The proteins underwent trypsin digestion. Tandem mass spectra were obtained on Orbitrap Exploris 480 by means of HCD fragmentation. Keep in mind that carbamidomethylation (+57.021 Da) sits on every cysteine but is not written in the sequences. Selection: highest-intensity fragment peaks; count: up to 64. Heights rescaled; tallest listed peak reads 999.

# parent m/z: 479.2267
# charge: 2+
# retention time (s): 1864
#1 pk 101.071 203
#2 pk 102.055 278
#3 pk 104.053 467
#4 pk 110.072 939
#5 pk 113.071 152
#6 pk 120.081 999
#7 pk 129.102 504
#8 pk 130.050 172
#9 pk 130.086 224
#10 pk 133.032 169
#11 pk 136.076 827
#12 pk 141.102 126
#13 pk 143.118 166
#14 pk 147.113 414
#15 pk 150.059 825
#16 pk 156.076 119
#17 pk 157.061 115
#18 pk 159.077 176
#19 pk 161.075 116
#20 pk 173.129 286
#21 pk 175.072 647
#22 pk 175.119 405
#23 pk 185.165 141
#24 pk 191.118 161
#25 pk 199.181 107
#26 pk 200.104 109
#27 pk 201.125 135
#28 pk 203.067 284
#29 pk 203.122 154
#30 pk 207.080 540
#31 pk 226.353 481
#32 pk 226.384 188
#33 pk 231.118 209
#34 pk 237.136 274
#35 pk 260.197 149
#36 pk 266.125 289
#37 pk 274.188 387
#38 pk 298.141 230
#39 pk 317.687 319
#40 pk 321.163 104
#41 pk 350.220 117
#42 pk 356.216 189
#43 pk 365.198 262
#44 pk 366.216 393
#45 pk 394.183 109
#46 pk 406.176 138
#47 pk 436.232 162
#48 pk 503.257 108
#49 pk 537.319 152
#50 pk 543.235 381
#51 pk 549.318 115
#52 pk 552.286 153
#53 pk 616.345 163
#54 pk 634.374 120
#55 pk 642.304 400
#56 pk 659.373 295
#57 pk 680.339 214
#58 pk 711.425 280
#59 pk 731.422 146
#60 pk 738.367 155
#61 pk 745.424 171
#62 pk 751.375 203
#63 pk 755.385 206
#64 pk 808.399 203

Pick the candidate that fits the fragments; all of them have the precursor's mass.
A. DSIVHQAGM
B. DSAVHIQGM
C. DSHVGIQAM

Candidate A. In terms of matched b and y ions, the counts are 10 for A, 6 for B and 4 for C.

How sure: very strong
Fragment ions:
Q immonium 101.071
M immonium 104.053
H immonium 110.072
y1 150.059
a2 175.072
b2 203.067
y2 207.080
b3-H2O 298.141
int IVH 350.220
int HQAG 394.183
y4 406.176
int VHQA 436.232
y5 543.235
y6 642.304
b6 680.339
y7-NH3 738.367
b7 751.375
y7 755.385
b8 808.399